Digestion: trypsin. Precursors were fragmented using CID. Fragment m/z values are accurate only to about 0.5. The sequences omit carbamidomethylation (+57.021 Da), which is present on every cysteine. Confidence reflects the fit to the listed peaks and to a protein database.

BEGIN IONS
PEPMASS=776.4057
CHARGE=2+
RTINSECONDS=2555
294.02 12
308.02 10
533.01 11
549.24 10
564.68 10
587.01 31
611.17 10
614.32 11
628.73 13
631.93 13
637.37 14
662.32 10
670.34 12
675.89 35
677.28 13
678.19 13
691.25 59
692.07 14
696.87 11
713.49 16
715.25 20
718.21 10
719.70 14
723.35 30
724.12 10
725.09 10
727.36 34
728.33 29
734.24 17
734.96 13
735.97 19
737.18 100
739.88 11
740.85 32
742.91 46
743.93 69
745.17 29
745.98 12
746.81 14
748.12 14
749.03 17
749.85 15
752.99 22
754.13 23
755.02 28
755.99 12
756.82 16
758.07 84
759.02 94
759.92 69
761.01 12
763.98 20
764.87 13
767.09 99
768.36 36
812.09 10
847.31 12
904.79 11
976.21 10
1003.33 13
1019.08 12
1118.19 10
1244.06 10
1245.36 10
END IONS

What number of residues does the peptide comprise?
13 residues long.

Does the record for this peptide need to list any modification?
No, there is none to report.

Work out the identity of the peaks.
533.01 (y4) | 1003.33 (y8) | 691.25 (y11(2+) +HQL) | 308.02 (b3 +LGH) | 549.24 (b5 +QL) | 678.19 (b6 +E) | 767.09 (precursor-H2O(2+)) | 768.36 (precursor-NH3(2+))

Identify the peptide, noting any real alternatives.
{"LGHQLEEIVEQEK": "99%"}

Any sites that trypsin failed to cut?
No missed cleavages.

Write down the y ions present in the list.
y4, y8 and y11.

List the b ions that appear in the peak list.
b3, b5 and b6.